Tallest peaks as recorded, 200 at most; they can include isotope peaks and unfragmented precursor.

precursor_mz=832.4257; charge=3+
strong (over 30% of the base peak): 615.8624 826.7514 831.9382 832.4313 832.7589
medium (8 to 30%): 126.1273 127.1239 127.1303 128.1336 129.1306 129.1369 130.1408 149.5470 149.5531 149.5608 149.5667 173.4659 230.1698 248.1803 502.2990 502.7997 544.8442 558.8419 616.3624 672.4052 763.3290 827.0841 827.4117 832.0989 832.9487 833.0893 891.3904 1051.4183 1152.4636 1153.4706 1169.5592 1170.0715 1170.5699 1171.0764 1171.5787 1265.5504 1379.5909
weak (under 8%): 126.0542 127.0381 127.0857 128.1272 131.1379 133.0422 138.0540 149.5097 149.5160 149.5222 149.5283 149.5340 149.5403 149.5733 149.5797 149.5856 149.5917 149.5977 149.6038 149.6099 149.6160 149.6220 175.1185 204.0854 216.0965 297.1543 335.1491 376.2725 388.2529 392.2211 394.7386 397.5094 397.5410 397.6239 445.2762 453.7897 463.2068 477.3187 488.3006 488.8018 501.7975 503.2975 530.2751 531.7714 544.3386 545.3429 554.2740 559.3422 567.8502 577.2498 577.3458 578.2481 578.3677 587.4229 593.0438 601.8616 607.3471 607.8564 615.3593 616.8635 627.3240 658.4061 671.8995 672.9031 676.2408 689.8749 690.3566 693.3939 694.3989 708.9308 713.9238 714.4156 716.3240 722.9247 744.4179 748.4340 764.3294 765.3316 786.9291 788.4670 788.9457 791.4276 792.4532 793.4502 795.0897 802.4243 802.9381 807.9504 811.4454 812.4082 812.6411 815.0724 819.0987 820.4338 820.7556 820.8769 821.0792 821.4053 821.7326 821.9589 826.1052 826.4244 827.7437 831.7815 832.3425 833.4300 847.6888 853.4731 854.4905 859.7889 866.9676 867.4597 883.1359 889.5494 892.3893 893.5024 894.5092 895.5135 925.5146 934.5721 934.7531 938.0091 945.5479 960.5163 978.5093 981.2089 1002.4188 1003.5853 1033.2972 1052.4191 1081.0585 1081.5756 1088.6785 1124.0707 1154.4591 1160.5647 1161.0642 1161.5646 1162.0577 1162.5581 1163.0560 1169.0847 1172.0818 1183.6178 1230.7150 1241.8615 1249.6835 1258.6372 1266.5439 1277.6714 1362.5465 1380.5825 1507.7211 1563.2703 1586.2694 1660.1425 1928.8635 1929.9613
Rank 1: (tmt)-K(tmt)STNNLNLTC(cam)QWNQC(cam)R
Confidence: confident, 99%
Theoretical neutral mass: 2494.2575 Da | Share of listed intensity explained: 41% | Bonds covered: 14 of 15 | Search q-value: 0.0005 | Protein's organism: Chaetomium thermophilum | Precursor neutral mass: 2494.255 Da
Labelled peaks:
126.1273 → reporter ion
127.1239 → reporter ion
127.1303 → reporter ion
128.1272 → reporter ion
128.1336 → reporter ion
129.1306 → reporter ion
129.1369 → reporter ion
130.1408 → reporter ion
131.1379 → reporter ion
133.0422 → immonium C(cam)
175.1185 → y1
216.0965 → internal TN
230.1698 → intact tag
335.1491 → y2
388.2529 → b3^2+
445.2762 → b4^2+
463.2068 → y3
502.2990 → b5^2+
502.7997 → b5^2+ M+1
503.2975 → b5^2+ M+2
558.8419 → b6^2+
559.3422 → b6^2+ M+1
577.2498 → y4
578.2481 → y4 M+1
587.4229 → b1
607.3471 → b7-NH3^2+
615.8624 → b7^2+
616.3624 → b7^2+ M+1
616.8635 → b7^2+ M+2
672.4052 → b8^2+
672.9031 → b8^2+ M+1
713.9238 → b9-H2O^2+
714.4156 → b9-NH3^2+
722.9247 → b9^2+
763.3290 → y5
764.3294 → y5 M+1
765.3316 → y5 M+2
802.9381 → b10^2+
826.4244 → precursor-H2O^3+
826.7514 → precursor-NH3^3+
827.0841 → precursor-NH3^3+ M+1
827.4117 → precursor-NH3^3+ M+2
827.7437 → precursor-NH3^3+ M+3
866.9676 → b11^2+
889.5494 → b4
891.3904 → y6
892.3893 → y6 M+1
1003.5853 → b5
1051.4183 → y7
1052.4191 → y7 M+1
1081.0585 → b14^2+
1152.4636 → y8
1153.4706 → y8 M+1
1161.0642 → b15^2+
1161.5646 → b15^2+ M+1
1162.0577 → b15^2+ M+2
1162.5581 → b15^2+ M+3
1230.7150 → b7
1265.5504 → y9
1266.5439 → y9 M+1
1379.5909 → y10
1380.5825 → y10 M+1

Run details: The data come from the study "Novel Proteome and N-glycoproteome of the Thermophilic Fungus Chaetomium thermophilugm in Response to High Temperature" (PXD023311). The biological source of the sample is Thermochaetoides thermophila. Sample details: strain: CGMCC 3.17990; material: mycelium; medium: CCM medium; time: 3 days growth; temperature: 30, 50 and 55 °C mixed in one TMT set; fraction: 16. Protease used: trypsin. MS2 spectra: HCD, acquired on Q Exactive Plus.